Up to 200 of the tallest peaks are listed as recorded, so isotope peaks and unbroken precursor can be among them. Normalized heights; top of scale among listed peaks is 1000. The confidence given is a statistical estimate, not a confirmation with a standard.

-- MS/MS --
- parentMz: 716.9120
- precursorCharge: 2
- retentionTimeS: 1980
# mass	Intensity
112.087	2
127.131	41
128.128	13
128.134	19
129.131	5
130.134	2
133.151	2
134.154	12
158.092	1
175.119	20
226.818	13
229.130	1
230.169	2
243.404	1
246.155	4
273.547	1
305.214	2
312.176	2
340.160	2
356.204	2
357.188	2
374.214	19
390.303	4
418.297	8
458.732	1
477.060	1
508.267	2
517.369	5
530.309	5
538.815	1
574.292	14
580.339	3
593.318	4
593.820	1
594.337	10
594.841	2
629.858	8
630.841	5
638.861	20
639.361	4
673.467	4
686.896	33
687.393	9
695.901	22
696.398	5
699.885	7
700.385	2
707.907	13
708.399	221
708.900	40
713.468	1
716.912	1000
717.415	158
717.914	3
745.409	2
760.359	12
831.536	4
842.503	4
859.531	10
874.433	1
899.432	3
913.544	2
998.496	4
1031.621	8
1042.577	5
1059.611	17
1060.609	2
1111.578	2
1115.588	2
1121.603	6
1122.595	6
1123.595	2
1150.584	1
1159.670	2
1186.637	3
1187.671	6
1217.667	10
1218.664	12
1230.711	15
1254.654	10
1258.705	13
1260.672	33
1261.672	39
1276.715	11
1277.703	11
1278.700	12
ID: [TMTpro]-IVRGEAEQAR
Confidence: firm, 99%
Calculated monoisotopic mass: 1431.8119 Da
Matched intensity: 85%
Cleavages seen: 7 of 9
Precursor neutral mass: 1431.809 Da
Explained peaks: 112.087 (imm(R-NH3)), 127.131 (reporter ion), 128.128 (reporter ion), 128.134 (reporter ion), 129.131 (reporter ion), 130.134 (reporter ion), 133.151 (reporter ion), 134.154 (reporter ion), 158.092 (y1-NH3), 175.119 (y1), 229.130 (y2-NH3), 246.155 (y2), 305.214 (whole tag), 356.204 (y3-H2O), 357.188 (y3-NH3), 374.214 (y3), 390.303 (a1), 418.297 (b1), 458.732 (y8²⁺), 508.267 (y9²⁺), 517.369 (b2), 530.309 (b7²⁺), 574.292 (y5), 594.337 (b8²⁺), 594.841 (b8²⁺ iso1), 629.858 (b9²⁺), 673.467 (b3), 707.907 (precursor-H2O²⁺), 708.399 (precursor-NH3²⁺), 708.900 (precursor-NH3²⁺ iso1), 713.468 (b4-NH3), 716.912 (precursor²⁺), 717.415 (precursor²⁺ iso1), 717.914 (precursor²⁺ iso2), 760.359 (y7), 831.536 (a5), 842.503 (b5-NH3), 859.531 (b5), 899.432 (y8-NH3), 913.544 (b6-NH3), 998.496 (y9-NH3), 1031.621 (a7), 1042.577 (b7-NH3), 1059.611 (b7), 1060.609 (b7 iso1), 1159.670 (a8), 1187.671 (b8), 1230.711 (a9), 1258.705 (b9)

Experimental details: The protease here was trypsin. Which instrument? Orbitrap Fusion Lumos.